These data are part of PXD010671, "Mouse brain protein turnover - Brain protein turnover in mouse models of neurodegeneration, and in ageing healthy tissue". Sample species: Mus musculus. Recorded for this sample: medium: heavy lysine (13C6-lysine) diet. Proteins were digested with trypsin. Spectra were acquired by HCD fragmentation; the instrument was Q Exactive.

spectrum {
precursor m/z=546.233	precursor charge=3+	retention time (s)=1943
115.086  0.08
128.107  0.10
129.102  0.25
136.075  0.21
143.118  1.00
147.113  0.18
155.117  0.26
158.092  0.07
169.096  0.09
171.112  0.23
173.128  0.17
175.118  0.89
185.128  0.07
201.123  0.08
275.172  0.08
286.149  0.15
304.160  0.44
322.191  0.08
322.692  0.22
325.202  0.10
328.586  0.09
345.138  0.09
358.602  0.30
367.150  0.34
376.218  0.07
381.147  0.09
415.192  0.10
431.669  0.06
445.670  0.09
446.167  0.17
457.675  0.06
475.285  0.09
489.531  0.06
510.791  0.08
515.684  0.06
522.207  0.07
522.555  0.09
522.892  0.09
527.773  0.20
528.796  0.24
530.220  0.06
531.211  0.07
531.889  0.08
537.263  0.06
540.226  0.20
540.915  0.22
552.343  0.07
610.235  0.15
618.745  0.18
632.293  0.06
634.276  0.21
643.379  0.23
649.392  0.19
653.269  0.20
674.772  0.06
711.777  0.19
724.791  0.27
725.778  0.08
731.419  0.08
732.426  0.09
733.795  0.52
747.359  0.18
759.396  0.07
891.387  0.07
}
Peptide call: AVTEQGHELSNEER, carrying a calcium ion in place of two protons (+37.947 Da) at an undetermined site
Confidence: probable
Lower-ranked matches: none close
Protein match: 14-3-3 protein beta/alpha (Ywhab, Q9CQV8)
Taxon: Mus musculus
Peaks accounted for: 143.118 (a2); 175.118 (y1); 733.795 (y12^2+); 304.160 (y2); 724.791 (y12-18^2+); 171.112 (b2); 634.276 (y5); 540.226 (prec-18^3+); 747.359 (y6); 618.745 (y10^2+); 173.128 (int. VT-28); 286.149 (y2-18); 610.235 (y10-17^2+); 415.192 (y3-18); 522.892 (y13^3+ isotope); 445.670 (b8^2+); 522.555 (y13^3+); 201.123 (int. VT); 158.092 (y1-17); 457.675 (y7^2+); 489.531 (y12^3+); 530.220 (y4-17)